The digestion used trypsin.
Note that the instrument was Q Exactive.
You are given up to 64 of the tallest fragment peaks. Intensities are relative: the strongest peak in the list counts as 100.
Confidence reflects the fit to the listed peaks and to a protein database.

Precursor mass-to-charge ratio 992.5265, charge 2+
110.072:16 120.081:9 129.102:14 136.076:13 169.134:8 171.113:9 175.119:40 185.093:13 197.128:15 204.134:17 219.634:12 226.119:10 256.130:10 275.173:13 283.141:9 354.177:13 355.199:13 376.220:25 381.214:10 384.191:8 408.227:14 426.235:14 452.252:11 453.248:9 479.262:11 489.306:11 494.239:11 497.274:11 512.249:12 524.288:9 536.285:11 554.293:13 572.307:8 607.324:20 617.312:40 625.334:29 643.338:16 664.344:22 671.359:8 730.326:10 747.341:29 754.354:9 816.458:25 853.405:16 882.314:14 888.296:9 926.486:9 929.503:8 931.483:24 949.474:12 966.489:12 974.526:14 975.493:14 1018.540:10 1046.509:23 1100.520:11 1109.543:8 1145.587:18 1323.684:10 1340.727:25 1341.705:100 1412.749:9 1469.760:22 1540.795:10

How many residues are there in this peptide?
A total of 21 residues.

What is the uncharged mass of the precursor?
The neutral mass is 1983.038 Da, from (m/z − 1.00728) × 2.

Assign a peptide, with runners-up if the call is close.
GLTTAAGAPVVDN[+0.9840]NNVITAGK - 90%

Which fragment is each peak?
204.134 → y_2
275.173 → y_3
376.220 → y_4
489.306 → y_5
816.458 → y_8
931.483 → y_9
1046.509 → y_10
1145.587 → y_11
1341.705 → y_13
671.359 → y_13 2+
1412.749 → y_14
1469.760 → y_15
1540.795 → y_16
171.113 → b_2
572.307 → b_7
643.338 → b_8
129.102 → y_1-H2O
1323.684 → y_13-H2O
355.199 → b_4-H2O
426.235 → b_5-H2O
497.274 → b_6-H2O
554.293 → b_7-H2O
625.334 → b_8-H2O
169.134 → int PV-CO
197.128 → int PV
226.119 → int GAP

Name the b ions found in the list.
b2, b7 and b8.

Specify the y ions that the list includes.
y2, y3, y4, y5, y8, y9, y10, y11, y13, y14, y15 and y16.

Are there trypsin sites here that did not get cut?
No missed sites.